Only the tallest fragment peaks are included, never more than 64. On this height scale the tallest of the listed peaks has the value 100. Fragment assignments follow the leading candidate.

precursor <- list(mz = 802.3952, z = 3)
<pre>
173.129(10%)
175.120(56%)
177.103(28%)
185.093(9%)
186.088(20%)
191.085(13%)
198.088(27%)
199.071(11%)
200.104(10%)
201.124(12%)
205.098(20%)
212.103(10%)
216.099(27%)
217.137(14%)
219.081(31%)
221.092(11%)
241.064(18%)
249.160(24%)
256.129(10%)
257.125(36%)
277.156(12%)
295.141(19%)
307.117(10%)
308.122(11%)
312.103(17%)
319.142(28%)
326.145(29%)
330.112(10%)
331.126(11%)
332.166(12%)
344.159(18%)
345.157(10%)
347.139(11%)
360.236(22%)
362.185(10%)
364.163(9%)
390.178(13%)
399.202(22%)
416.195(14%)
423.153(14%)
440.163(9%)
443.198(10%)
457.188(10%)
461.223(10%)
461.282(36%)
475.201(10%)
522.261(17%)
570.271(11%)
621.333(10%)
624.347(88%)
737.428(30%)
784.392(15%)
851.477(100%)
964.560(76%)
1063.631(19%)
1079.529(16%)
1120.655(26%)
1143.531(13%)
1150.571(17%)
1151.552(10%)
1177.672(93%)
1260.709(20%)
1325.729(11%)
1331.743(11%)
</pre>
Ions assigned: y(1) at 175.120; internal SM-CO at 191.085; internal QS-H2O at 198.088; internal AQ at 200.104; internal QS at 216.099; internal SM at 219.081; internal YG at 221.092; internal LY-CO at 249.160; b(3) at 257.125; internal LY at 277.156; internal YGS at 308.122; b(4)-H2O at 326.145; internal GSDA at 331.126; internal SML at 332.166; b(4) at 344.159; internal QSM at 347.139; y(2) at 360.236; internal YGSD at 423.153; b(5)-H2O at 457.188; y(3) at 461.282; b(5) at 475.201; b(6)-H2O at 570.271; y(4) at 624.347; y(5) at 737.428; y(6) at 851.477; y(7) at 964.560; y(8) at 1063.631; y(9) at 1120.655; y(10) at 1177.672; y(11)-CH4SO at 1260.709; y(12)-CH4SO at 1331.743
Candidates:
#1 GAQSMLYGSDAM(+15.99)GGVINIYTK(+57.02)R	highly likely
Formula: C102H165N29O34S2 | Mass error: +5.1 ppm | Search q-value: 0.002 | From protein: Putative Vitamin B12 transporter BtuB (NITMOv2_1830, A0A0K2GBC1) | Location: 147-168 | Residues whose order the peaks leave open: G1-Q3, L6-M12

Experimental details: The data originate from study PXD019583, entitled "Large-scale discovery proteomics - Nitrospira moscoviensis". Origin (species): Nitrospira moscoviensis. Conditions of this sample: strain: M-1; genome: NZ_CP011801.1; material: cells; medium: NOB mineral salts medium with nitrite; setting: membrane bioreactor, steady state; extract: membrane protein fraction (DDM solubilised). Proteolysis: trypsin. The peptides were measured on Q Exactive.